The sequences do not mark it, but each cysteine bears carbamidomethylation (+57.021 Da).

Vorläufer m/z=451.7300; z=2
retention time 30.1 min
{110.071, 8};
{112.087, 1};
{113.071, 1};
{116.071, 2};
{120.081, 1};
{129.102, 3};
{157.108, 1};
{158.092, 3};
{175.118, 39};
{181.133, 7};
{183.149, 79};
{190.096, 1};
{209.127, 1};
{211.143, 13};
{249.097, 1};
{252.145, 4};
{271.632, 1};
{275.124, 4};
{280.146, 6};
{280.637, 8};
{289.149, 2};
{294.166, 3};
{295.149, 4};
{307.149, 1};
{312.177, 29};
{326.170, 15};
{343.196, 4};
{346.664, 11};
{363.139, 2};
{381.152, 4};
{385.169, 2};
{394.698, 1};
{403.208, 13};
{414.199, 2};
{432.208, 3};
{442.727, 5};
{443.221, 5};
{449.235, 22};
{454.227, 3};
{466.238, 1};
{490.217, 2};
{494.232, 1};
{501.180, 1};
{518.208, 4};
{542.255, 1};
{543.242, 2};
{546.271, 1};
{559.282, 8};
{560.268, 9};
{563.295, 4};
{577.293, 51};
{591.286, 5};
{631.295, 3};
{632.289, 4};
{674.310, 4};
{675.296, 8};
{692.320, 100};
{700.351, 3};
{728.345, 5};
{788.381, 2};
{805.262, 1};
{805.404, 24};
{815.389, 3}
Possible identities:
* PIDQHHR (confidence 99%)
Modified residues: none | Formula: C38H59N15O11 | Error: -7.1 ppm | Matched intensity: 89% | Backbone bonds with an ion: 6 of 6
Peak identities:
m/z 175.118: y1 +R
m/z 312.177: y2 +H
m/z 449.235: y3 +H
m/z 577.293: y4 +Q
m/z 289.149: y4^2
m/z 692.320: y5 +D
m/z 346.664: y5^2
m/z 805.404: y6 +I
m/z 403.208: y6^2
m/z 211.143: b2 +PI
m/z 326.170: b3 +D
m/z 454.227: b4 +Q
m/z 591.286: b5 +H
m/z 728.345: b6 +H
m/z 157.108: y1-18
m/z 158.092: y1-17
m/z 294.166: y2-18
m/z 295.149: y2-17
m/z 432.208: y3-17
m/z 559.282: y4-18
m/z 560.268: y4-17
m/z 280.637: y4-17^2
m/z 674.310: y5-18
m/z 675.296: y5-17
m/z 788.381: y6-17
m/z 183.149: a2
m/z 563.295: a5
m/z 700.351: a6
m/z 442.727: precursor-18^2
m/z 443.221: precursor-17^2
m/z 275.124: HH internal
m/z 381.152: DQH internal
m/z 494.232: IDQH internal
m/z 518.208: DQHH internal
m/z 110.071: imm. H
m/z 112.087: imm. R-17

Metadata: Sample organism: Homo sapiens. Fragmentation used: HCD.